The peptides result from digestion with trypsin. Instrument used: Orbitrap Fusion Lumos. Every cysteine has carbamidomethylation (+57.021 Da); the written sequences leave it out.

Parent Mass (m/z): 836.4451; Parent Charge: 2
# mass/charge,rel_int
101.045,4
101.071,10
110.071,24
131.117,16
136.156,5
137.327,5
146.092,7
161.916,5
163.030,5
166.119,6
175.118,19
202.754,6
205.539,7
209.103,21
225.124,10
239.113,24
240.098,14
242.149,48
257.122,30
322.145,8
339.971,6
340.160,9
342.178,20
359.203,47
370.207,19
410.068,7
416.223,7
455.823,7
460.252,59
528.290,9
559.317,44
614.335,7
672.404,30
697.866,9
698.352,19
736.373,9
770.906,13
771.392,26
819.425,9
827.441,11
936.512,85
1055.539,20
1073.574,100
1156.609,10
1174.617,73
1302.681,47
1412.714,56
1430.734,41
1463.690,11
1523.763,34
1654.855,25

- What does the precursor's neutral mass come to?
  Multiplying (m/z − 1.00728) by 2 gives a neutral mass of 1670.876 Da.

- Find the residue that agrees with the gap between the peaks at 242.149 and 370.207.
  The separation is 128.058, consistent with glutamine (Q) at residue mass 128.059.

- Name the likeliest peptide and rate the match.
  IQQQTHTYIVTPSR
Probability correct: 99%

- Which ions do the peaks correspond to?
  101.07 -> imm(Q), 110.07 -> imm(H), 175.12 -> y1+, 225.12 -> b2-NH3+, 239.11 -> internal TH, 242.15 -> b2+, 257.12 -> internal QQ, 340.16 -> internal THT, 342.18 -> y3-NH3+, 359.20 -> y3+, 370.21 -> b3+, 460.25 -> y4+, 528.29 -> y9-H2O++, 559.32 -> y5+, 672.40 -> y6+, 736.37 -> b6+, 771.39 -> y13-NH3++, 827.44 -> prec-H2O++, 936.51 -> y8+, 1073.57 -> y9+, 1156.61 -> y10-H2O+, 1174.62 -> y10+, 1302.68 -> y11+, 1412.71 -> y12-H2O+, 1430.73 -> y12+

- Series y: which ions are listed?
  y1, y3, y4, y5, y6, y8, y9, y10, y11 and y12.